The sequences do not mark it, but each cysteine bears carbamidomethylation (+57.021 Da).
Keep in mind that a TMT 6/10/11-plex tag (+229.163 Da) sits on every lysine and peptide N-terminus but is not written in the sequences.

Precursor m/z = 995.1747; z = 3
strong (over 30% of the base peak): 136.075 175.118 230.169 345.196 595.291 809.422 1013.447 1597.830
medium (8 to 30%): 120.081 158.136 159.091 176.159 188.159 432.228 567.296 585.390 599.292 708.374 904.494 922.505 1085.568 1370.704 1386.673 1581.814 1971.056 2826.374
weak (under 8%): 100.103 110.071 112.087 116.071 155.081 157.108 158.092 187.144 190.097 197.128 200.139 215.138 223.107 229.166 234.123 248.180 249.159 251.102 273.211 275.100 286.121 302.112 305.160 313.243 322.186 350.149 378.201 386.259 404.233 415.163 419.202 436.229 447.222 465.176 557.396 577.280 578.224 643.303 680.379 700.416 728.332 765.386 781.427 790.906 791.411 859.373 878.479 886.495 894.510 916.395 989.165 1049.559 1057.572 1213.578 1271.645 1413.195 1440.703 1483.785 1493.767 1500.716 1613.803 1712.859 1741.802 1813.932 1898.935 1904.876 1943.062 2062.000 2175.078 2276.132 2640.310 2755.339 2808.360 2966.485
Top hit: DSYITIYWDNIKPGMEYNFR [0.99]
Molecular formula: C133[13C]8H205N29[15N]2O38S | Calculated monoisotopic mass: 2982.4992 Da | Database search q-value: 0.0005 | Precursor neutral mass: 2982.502 Da | Order not shown by the fragments: none
Fragment matches: imm(R-17) 112.087, imm(F) 120.081, imm(Y) 136.075, int PG 155.081, y1-18 157.108, y1-17 158.092, imm(W) 159.091, y1 175.118, int IT-28 187.144, int IT-18 197.128, int IT 215.138, int SY-28 223.107, whole tag 230.169, int SY 251.102, int PGM 286.121, int WD 302.112, y2-17 305.160, y2 322.186, b1 345.196, int YW 350.149, int YIT 378.201, a2 404.233, int PGME 415.163, y3-17 419.202, b2 432.228, y3 436.229, int YWD 465.176, a3 567.296, b3-18 577.280, int PGMEY 578.224, int NIK 585.390, b3 595.291, y4 599.292, a4 680.379, int DNIK 700.416, b4 708.374, y5 728.332, a5 781.427, y11-17^2+ 790.906, b5-18 791.411, b5 809.422, y6 859.373, a6 894.510, b6-18 904.494, y7 916.395, b6 922.505, precursor-18^3+ 989.165, y8 1013.447, a7 1057.572, b7 1085.568, b8 1271.645, y9 1370.704, b9 1386.673, y10 1483.785, b10 1500.716, y11 1597.830, b11 1613.803, y12 1712.859, y13 1898.935, a12 1943.062, b12 1971.056, y14 2062.000, y15 2175.078, y16 2276.132

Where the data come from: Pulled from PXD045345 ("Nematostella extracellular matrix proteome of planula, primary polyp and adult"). Organism(s): Nematostella vectensis. The enzyme used for digestion was trypsin. Acquisition was done on Q Exactive.